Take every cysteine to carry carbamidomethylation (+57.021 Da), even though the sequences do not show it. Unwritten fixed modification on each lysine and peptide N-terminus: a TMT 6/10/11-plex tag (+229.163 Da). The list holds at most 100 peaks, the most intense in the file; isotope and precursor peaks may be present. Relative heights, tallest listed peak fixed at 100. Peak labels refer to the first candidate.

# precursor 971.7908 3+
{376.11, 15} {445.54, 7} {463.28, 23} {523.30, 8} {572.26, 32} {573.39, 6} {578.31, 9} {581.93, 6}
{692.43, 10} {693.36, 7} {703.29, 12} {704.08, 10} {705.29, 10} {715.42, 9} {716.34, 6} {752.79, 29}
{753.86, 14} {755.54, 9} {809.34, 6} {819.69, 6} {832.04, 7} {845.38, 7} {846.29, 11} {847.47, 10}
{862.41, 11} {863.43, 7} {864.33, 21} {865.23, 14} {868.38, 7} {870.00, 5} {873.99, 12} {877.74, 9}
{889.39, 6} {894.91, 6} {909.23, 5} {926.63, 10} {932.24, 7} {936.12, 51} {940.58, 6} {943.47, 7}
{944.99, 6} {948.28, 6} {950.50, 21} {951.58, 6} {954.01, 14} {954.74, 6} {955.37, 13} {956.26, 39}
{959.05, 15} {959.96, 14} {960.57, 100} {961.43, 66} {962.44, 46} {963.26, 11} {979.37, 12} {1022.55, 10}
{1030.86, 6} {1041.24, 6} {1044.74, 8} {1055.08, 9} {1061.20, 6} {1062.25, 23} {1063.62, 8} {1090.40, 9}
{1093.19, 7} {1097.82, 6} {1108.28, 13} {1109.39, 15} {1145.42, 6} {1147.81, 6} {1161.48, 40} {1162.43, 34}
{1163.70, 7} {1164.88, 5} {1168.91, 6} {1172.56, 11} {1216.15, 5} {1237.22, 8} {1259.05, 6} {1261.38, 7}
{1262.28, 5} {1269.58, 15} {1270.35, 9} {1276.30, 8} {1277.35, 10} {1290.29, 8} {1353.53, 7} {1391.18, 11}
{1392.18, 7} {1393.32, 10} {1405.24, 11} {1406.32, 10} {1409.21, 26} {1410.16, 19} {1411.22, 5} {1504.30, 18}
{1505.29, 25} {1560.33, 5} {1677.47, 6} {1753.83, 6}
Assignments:
376.11 y1
463.28 y2
578.31 y3
692.43 y4
705.29 y11^2
715.42 b4
752.79 b11^2
846.29 y6-H2O
862.41 b5
863.43 b5 13C
864.33 y6
865.23 y6 13C
926.63 y15^2
943.47 b6-H2O
959.05 b15-H2O^2
979.37 y7
1062.25 b7
1090.40 y8-H2O
1108.28 y8
1161.48 b8
1162.43 b8 13C
1237.22 y9
Sequences that fit:
#1 EELNFVTVDEVGDEEDGDNDSK (prob. 99%)
PTMs: only the fixed ones | Monoisotopic mass: 2912.3453 Da | Bond coverage: 13 of 21 | Measured neutral mass: 2912.351 Da | Residues whose order the peaks leave open: E1-N4, V6-T7, D9-V11, G12-D13, G17-D18

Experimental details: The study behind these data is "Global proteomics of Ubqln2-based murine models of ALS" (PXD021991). The study's record names Homo sapiens and Mus musculus. The digest was prepared with trypsin. Fragmentation used: CID. Fragment m/z values are accurate only to about 0.5.